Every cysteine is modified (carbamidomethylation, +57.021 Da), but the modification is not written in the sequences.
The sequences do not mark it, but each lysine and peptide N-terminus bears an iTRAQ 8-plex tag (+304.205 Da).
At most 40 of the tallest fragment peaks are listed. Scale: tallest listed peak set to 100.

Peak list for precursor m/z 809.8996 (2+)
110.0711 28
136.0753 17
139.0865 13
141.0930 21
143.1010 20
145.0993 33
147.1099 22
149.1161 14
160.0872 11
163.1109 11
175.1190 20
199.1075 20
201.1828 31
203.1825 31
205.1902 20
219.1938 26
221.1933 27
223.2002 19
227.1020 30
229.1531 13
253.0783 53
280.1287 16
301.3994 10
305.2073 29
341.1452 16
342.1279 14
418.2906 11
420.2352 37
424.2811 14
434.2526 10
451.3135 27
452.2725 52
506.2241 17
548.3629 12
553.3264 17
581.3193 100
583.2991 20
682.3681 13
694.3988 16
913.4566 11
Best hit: DYVGSSVTPENF
Confidence in the match: medium
Observed mass: 1617.785 Da
Fragment assignments:
b1	420.24
b2	583.30
Y immonium	136.08
y4	506.22
y2	280.13
b3	682.37
b6	913.46

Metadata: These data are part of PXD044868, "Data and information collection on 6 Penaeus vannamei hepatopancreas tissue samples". The sample was taken from Penaeus vannamei. Conditions of this sample: material: hepatopancreas; treatment: white spot syndrome virus infection; time: 12 h post infection. The enzyme used for digestion was trypsin. Instrument used: Q Exactive HF.